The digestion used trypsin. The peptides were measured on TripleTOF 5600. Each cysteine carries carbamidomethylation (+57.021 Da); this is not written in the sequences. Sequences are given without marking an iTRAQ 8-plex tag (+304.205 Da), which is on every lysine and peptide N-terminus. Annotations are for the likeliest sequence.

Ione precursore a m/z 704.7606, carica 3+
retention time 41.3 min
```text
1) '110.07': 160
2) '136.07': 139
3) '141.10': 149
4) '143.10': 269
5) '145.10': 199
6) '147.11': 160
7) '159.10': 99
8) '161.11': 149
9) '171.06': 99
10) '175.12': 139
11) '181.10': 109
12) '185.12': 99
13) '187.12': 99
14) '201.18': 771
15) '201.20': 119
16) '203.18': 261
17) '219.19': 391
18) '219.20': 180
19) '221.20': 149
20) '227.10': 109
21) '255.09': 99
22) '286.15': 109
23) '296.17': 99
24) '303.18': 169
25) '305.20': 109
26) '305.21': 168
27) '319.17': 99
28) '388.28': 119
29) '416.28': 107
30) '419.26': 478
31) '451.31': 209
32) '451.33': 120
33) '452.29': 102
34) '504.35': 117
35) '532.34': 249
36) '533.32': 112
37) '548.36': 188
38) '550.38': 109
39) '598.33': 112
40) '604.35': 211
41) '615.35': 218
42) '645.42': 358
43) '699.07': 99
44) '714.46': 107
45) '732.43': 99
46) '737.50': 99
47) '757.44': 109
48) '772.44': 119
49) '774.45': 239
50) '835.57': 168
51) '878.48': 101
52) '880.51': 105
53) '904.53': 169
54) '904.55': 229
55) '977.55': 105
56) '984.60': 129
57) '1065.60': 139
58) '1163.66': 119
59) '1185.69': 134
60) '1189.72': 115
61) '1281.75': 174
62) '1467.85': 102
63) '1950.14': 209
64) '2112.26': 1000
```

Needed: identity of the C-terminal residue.
R (arginine).

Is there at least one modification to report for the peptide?
Negative.

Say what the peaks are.
175.12 -> y1 +R, 303.18 -> y3 +GA, 615.35 -> y6 +NVV, 1281.75 -> y9 +AYK, 1467.85 -> y11 +SV, 419.26 -> b1 +N, 532.34 -> b2 +L, 645.42 -> b3 +L, 1065.60 -> b7, 286.15 -> y3-NH3, 598.33 -> y6-NH3, 504.35 -> a2, 699.07 -> precursor-NH3^3+, 136.07 -> imm(Y), 305.21 -> cleaved tag

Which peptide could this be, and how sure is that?
- NLLSVAYKNVVGAR - near certain

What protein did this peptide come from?
14-3-3 protein eta (Ywhah, P68510), residues 43 to 56 (not unique: other genes encoding it, 4).

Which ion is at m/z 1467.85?
The peak at m/z 1467.85 comes from y11, that is, the last 11 residues (SVAYKNVVGAR), charge 1+.

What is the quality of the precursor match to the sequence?
Error -3.6 ppm vs. calculated m/z 704.7632.